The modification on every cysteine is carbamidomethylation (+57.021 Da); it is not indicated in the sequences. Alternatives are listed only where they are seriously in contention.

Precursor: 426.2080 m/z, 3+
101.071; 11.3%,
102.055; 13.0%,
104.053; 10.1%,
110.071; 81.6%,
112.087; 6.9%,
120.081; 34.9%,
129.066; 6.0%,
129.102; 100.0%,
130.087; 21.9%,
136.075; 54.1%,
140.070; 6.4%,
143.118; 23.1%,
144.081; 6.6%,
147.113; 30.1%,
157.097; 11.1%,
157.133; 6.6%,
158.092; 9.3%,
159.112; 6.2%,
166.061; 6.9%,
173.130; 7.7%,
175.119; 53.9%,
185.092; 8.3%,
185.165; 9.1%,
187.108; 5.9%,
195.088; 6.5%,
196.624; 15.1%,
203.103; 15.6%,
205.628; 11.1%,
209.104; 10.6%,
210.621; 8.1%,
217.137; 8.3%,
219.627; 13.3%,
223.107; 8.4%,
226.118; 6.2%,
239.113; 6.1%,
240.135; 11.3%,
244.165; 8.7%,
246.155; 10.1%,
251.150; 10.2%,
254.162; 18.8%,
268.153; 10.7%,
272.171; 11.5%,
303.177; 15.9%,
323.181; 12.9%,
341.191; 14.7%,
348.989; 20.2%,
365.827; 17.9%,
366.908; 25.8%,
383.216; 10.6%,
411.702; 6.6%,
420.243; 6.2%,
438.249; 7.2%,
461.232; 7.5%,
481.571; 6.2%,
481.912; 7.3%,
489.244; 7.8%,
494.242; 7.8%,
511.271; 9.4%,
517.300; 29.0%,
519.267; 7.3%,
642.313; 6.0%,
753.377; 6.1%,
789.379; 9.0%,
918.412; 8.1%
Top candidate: TEKEFMQHAR
Est. probability: 99%
Could also be: none
Formula: C54H85N17O17S; Mass error: -0.7 ppm; Matched intensity: 31%; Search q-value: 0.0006; From protein: Large ribosomal subunit protein mL45 (MRPL45, Q9BRJ2); Residues: 52-61
Fragment assignments:
* 110.071 = immonium H
* 175.119 = y1+
* 120.081 = immonium F
* 203.103 = a2+
* 102.055 = immonium E
* 101.071 = immonium Q
* 383.216 = y3+
* 104.053 = immonium M
* 246.155 = y2+
* 511.271 = y4+
* 158.092 = y1-NH3+
* 789.379 = y6+
* 918.412 = y7+
* 494.242 = y4-NH3+
* 112.087 = immonium R-NH3
* 642.313 = y5+

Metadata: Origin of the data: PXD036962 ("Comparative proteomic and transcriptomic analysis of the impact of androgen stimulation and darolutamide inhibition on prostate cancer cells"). The sample originates from Homo sapiens. The sample: strain: VCaP; material: prostate cancer cell line. Protease: trypsin. Fragment spectra were generated by HCD and measured on Q Exactive Plus.